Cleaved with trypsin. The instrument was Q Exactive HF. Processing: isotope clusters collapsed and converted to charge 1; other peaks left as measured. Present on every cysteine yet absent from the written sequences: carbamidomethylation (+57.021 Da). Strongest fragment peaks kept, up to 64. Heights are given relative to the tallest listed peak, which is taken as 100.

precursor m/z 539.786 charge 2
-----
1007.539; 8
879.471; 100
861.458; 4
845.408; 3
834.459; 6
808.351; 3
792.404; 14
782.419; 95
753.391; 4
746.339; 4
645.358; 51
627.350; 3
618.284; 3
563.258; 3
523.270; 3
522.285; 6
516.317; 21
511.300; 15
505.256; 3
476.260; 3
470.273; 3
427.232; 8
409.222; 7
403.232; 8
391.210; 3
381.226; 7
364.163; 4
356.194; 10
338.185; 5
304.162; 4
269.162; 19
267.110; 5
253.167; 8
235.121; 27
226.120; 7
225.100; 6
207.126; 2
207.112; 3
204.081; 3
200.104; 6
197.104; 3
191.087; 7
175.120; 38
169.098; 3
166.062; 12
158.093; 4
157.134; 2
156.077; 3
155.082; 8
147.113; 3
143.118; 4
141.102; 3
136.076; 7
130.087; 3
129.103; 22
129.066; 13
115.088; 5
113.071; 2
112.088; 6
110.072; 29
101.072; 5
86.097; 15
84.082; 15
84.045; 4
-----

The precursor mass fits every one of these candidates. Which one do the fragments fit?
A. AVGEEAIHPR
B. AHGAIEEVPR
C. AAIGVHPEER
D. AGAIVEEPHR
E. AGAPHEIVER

Option: E; peptide: AGAPHEIVER. Match counts for b and y ions: 2 for A, 2 for B, 3 for C, 5 for D and 11 for E.

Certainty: 99%
Fragment assignments: y7 879.471 | y6 782.419 | y5 645.358 | y1 175.120 | immonium H 110.072 | int PH 235.121 | y4 516.317 | immonium L/I 86.097 | b2 129.066 | y3 403.232 | y9 1007.539 | int GAP 226.120 | immonium R-NH3 112.088 | b3 200.104 | a2 101.072 | int HE 267.110 | y1-NH3 158.093 | immonium E-H2O 84.045 | y2 304.162 | y7-H2O 861.458 | int PHE 364.163 | b6 563.258 | y5-H2O 627.350 | int AP-CO 141.102 | int AP 169.098 | int PH-CO 207.126